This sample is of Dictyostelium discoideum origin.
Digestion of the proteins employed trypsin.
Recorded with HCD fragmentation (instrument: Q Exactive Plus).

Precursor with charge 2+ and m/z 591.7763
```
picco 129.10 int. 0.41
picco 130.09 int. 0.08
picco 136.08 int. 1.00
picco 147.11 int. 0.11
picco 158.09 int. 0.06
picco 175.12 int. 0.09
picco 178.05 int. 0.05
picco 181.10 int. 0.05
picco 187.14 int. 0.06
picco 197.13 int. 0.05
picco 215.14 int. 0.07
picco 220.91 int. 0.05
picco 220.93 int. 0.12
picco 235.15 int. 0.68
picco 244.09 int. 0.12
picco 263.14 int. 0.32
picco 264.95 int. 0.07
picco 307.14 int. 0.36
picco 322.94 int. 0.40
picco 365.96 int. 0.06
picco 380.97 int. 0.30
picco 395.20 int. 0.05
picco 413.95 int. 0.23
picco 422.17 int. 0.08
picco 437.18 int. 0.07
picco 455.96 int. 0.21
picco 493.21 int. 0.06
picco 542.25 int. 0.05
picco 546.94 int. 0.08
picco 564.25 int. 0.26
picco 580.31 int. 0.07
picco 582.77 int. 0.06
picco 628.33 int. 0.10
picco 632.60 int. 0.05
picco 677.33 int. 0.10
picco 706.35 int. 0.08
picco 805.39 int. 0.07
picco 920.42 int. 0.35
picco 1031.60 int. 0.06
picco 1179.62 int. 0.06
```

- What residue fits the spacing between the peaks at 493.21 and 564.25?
  The gap comes to 71.04. The residue that fits is alanine (A), residue mass 71.04.

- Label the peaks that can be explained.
  136.08	immonium Y
235.15	a2
129.10	y1-H2O
307.14	y2
920.42	y8
263.14	b2
564.25	y5
244.09	internal DQ
147.11	y1
677.33	y6
130.09	y1-NH3
422.17	y3
805.39	y7
493.21	y4
582.77	parent-H2O^2+

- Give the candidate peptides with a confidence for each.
  YVDQIAADC(+57.02)K
Match probability: 99%

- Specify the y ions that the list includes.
  y1, y2, y3, y4, y5, y6, y7 and y8.

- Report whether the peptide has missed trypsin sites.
  No.

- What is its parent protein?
  Dynamin-like protein B (dlpB, Q54MH8), residues 618 to 627.